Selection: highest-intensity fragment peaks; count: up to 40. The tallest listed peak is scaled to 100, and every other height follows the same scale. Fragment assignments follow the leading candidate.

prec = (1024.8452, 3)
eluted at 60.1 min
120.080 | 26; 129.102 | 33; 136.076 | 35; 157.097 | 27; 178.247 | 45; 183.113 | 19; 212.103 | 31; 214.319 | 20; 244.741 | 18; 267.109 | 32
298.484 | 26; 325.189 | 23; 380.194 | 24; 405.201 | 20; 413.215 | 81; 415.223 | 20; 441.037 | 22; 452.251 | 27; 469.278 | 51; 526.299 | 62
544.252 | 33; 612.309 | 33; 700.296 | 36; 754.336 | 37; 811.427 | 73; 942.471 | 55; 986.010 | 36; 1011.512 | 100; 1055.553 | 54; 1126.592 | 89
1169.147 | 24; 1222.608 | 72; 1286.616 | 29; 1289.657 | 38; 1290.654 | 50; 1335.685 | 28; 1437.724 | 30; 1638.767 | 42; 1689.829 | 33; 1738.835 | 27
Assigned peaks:
immonium F	120.080
a2	129.102
immonium Y	136.076
b2	157.097
int. PN	212.103
int. HE	267.109
int. PNI	325.189
int. LHE	380.194
y3	413.215
b5-NH3	452.251
b5	469.278
y4	526.299
y7	811.427
y8	942.471
b10	1011.512
y9	1055.553
y10	1126.592
b12	1222.608
y11	1289.657
y11 M+1	1290.654
b13	1335.685
y14	1638.767
Sequences that fit:
  GVAQIKPDSDPNIVSDFYAIMGDILHEK, 0.90
Modifications: none | Molecular formula: C137H214N34O44S | Calculated monoisotopic mass: 3071.5274 Da | Bonds covered: 13 of 27 | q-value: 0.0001 | Measured neutral mass: 3071.514 Da | Stretches of unproven order: G1-V2, A3-I5, K6-D10, P11-N12, S15-F17, G22-I24, H26-K28

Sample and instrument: Organism of origin: Prevotella intermedia ATCC 25611 = DSM 20706. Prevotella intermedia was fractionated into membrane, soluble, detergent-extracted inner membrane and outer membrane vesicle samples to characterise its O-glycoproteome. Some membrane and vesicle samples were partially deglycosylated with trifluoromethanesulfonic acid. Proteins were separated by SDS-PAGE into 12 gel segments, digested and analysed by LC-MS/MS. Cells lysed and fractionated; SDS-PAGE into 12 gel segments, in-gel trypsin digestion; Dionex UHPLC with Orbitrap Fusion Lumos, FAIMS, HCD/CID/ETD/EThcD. Conditions of this sample: strain: ATCC 25611. Digestion of the proteins employed trypsin. Spectra were acquired on Orbitrap Fusion Lumos.